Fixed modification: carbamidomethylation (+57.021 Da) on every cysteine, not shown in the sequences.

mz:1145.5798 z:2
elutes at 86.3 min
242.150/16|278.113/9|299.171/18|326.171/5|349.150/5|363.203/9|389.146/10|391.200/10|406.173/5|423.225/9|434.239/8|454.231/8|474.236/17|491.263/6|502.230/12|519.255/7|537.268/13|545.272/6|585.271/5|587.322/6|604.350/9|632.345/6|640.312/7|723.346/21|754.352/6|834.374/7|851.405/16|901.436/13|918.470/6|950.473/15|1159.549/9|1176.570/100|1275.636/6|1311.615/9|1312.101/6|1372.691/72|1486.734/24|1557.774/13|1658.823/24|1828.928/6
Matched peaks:
  242.150 b2
  278.113 internal GYG
  299.171 b3
  326.171 internal VPE
  349.150 internal QGY
  391.200 internal GYGI
  406.173 internal QGYG
  423.225 y3
  454.231 internal PEVQ
  491.263 a5
  502.230 b5-NH3
  519.255 b5
  537.268 y4
  604.350 a6
  632.345 b6
  640.312 internal PEVQW
  723.346 y5
  754.352 internal PEVQWN
  834.374 y6-NH3
  851.405 y6
  901.436 b9-NH3
  918.470 b9
  950.473 y7
  1159.549 y9-NH3
  1176.570 y9
  1275.636 y10
  1372.691 y11
  1486.734 y12
  1557.774 y13
  1658.823 y14
  1828.928 y16
Sequences that fit:
1) LQGYGITANPVPEVQWNFEK	99%
PTMs: none
Molecular formula: C106H156N26O31
Precursor mass error: +0.9 ppm
Share of listed intensity explained: 86%
Cleavages seen: 15 of 19
Protein: Glutathione peroxidase (MXAN_7090, Q1CWM0)
Protein positions: 128-147
Precursor neutral mass: 2289.145 Da
Order not shown by the fragments: L1-Q2, P12-E13, F18-K20

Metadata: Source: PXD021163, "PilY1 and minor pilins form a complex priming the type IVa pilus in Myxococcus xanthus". The sample was taken from Myxococcus xanthus DK 1622. The peptides result from digestion with trypsin. MS/MS acquired on Q Exactive.